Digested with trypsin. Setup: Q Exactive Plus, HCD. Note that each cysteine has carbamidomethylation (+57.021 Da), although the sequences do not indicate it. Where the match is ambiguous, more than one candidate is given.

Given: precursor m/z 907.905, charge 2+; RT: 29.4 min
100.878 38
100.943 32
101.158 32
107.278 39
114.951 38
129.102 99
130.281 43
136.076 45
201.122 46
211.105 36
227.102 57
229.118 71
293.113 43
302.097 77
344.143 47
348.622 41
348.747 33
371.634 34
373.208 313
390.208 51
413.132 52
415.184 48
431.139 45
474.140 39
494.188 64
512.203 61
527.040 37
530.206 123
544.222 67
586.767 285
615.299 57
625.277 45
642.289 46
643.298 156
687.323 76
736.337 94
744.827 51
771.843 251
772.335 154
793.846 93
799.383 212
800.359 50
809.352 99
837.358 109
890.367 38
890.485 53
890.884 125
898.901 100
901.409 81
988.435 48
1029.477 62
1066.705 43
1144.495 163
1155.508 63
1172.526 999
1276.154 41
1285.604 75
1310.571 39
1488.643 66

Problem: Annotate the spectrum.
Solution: 201.12 (a2), 211.11 (b2-18), 229.12 (b2), 302.10 (int. EDG), 344.14 (b3), 390.21 (y3), 431.14 (int. EDGE), 512.20 (b5-18), 530.21 (b5), 586.77 (y11^2), 615.30 (a6), 625.28 (b6-18), 642.29 (y5), 643.30 (b6), 736.34 (y14^2), 793.85 (y15^2), 809.35 (b8-18), 898.90 (parent-18^2), 901.41 (y8), 988.44 (y9), 1155.51 (b12-18), 1172.53 (y11), 1285.60 (y12), 1310.57 (b13)

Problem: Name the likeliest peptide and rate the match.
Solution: VEDGELPSSSTAHDQSR, 0.90

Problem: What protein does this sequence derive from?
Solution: Cyclin-like domain-containing protein (AXG93_1154s1310, A0A176WRD5), residues 647 to 663.

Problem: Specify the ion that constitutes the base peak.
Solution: The signal at m/z 1172.526 is annotated y11: the last 11 residues (PSSSTAHDQSR), charge 1+.

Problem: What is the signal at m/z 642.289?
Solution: The m/z 642.289 peak is y5, meaning the last 5 residues (HDQSR), charge 1+.

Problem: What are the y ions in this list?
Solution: y3, y5, y8, y9, y11, y12, y14 and y15.